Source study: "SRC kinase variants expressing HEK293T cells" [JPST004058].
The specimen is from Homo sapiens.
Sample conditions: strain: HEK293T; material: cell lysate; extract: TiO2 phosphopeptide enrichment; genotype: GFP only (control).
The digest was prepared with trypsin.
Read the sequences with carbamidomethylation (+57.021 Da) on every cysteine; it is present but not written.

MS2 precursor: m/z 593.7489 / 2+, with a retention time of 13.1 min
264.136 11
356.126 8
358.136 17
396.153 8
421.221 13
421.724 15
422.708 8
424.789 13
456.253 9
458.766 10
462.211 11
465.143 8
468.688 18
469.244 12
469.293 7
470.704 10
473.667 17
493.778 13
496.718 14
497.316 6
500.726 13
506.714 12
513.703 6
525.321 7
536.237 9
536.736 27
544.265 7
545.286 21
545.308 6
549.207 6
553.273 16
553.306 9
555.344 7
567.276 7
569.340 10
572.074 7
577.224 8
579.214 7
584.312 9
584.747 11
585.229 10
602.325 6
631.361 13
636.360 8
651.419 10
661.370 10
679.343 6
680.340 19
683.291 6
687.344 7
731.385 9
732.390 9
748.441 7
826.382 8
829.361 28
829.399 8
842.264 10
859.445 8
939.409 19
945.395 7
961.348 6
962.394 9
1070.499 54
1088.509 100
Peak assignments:
- 567.276: y4
- 829.361: y6 +FD
- 536.237: y8++ +NQ
- 358.136: b3 +DNQ
- 469.293: y4-H3PO4
- 584.312: y5-H3PO4
- 731.385: y6-H3PO4
- 859.445: y7-H3PO4
- 939.409: y7-H2O
- 470.704: y7-NH3++
- 584.747: precursor-H2O++
- 585.229: precursor-NH3++
Possible identities:
  DNQFDS[+79.9663]PKR | very strong
Calculated mass: 1185.4816 Da; Precursor error: +1.4 ppm; Intensity explained: 18%; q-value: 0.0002; Protein: Insulin receptor substrate 4 (IRS4, O14654); Organism: Homo sapiens; Measured neutral mass: 1185.483 Da